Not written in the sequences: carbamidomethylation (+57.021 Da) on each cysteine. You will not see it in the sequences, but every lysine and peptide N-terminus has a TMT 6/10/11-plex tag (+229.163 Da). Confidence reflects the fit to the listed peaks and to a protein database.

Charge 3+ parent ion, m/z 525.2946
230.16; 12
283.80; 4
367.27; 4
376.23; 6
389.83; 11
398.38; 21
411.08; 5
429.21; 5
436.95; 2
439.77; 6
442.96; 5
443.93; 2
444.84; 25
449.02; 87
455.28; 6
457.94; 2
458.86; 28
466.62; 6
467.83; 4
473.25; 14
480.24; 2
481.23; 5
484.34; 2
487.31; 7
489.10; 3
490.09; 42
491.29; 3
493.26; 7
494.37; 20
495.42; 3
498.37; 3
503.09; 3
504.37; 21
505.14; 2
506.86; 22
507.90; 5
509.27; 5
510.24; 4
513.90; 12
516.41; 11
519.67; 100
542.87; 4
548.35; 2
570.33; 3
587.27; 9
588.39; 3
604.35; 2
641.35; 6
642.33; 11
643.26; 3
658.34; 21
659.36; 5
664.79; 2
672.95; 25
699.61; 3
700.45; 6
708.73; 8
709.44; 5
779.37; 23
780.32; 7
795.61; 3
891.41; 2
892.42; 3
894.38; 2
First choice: HFQHHAKPN
Match confidence: 0.99
Modified residues: only the fixed ones; Formula: C66[13C]8H110N20[15N]2O16; Share of listed intensity explained: 55%; Backbone bonds with an ion: 6 of 8; Specificity: one end was not made by the enzyme; Order taken from the database: F2-Q3, P8-N9
Labelled peaks: y(2)+ (230.16), y(3)+ (587.27), y(4)+ (658.34), y(5)++ (398.38), y(8)++ (604.35), b(1)+ (367.27), b(3)+ (642.33), b(4)+ (779.37), b(5)++ (458.86), b(6)++ (494.37), b(7)++ (672.95), b(7)+++ (449.02), y(3)-NH3+ (570.33), parent-H2O+++ (519.67), y(3)+ isotope (588.39), b(3)+ isotope (643.26), y(4)+ isotope (659.36), b(4)+ isotope (780.32)

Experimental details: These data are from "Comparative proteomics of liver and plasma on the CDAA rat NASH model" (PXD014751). The sample originates from Rattus norvegicus. Recorded for this sample: strain: Han Wistar (RjHan:WI); time: 12 weeks on diet; diet: CDAA and CSAA animals mixed in one TMT plex. The digestion used trypsin. Acquisition: CID on Orbitrap Fusion Lumos. MS2 resolution: low (0.5 m/z tolerance).